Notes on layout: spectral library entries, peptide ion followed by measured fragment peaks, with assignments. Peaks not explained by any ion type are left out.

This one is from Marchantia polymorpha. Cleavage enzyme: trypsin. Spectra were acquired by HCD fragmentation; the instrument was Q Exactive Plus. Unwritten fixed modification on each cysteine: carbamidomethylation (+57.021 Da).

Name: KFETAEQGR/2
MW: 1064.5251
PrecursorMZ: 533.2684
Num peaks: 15
101.108 15 a1
102.055 12 imm(E)
112.087 16 imm(R-NH3)
120.080 11 imm(F)
158.092 9 y1-NH3
175.119 63 y1
360.199 10 y3
405.210 10 b3
489.243 12 y4
524.754 27 precursor-NH3^2
560.271 13 y5
643.323 11 y6-H2O
661.324 25 y6
790.366 54 y7
937.434 100 y8
Confidence: confident, 99%

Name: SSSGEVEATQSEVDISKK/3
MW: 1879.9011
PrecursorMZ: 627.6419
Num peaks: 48
101.071 19 imm(Q)
102.055 57 imm(E)
129.102 20 y1-H2O
130.086 9 y1-NH3
145.060 15 int(SG)
147.076 100 a2
147.113 15 y1
157.061 24 b2-H2O
175.071 68 b2
183.112 6 int(IS-H2O)
187.071 18 int(GE)
199.071 10 int(SE-H2O)
201.123 17 int(IS)
216.134 14 int(SK)
217.081 10 int(SE)
229.118 26 int(EV)
230.114 9 int(TQ)
244.092 21 b3-H2O
256.092 18 int(SGE-H2O)
274.102 47 int(SGE)
275.207 8 y2
286.139 12 int(GEV)
300.155 8 int(VEA)
301.113 8 b4-H2O
362.239 30 y3
373.171 12 int(SGEV)
475.324 21 y4
508.768 8 y9-NH3^2
567.800 11 y10^2
590.350 26 y5
603.322 22 y11^2
658.838 16 y12-H2O^2
667.842 35 y12^2
689.417 22 y6
708.366 11 y13-H2O^2
717.379 41 y13^2
772.895 6 y14-H2O^2
781.892 9 y14^2
810.414 25 y15^2
818.465 17 y7
845.416 9 y16-NH3^2
853.925 40 y16^2
905.492 61 y8
1016.534 13 y9-NH3
1033.555 15 y9
1134.596 33 y10
1205.636 28 y11
1334.672 17 y12
Confidence: confident, 99%

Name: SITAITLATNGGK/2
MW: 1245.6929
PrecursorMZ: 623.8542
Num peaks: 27
129.102 17 y1-H2O
130.086 6 y1-NH3
145.096 10 int(TA-CO)
147.113 11 y1
173.092 19 int(TA)
173.128 100 a2
183.112 7 b2-H2O
187.144 8 int(IT-CO)
201.123 52 b2
215.138 13 int(IT)
216.097 6 int(TN)
261.155 10 y3
284.159 29 b3-H2O
302.170 18 b3
355.197 49 b4-H2O
373.207 22 b4
375.200 22 y4
468.279 6 b5-H2O
476.244 20 y5
547.283 37 y6
660.365 35 y7
743.402 8 y8-H2O
744.384 5 y8-NH3
761.413 84 y8
874.498 40 y9
945.535 24 y10
1046.580 39 y11
Confidence: confident, 99%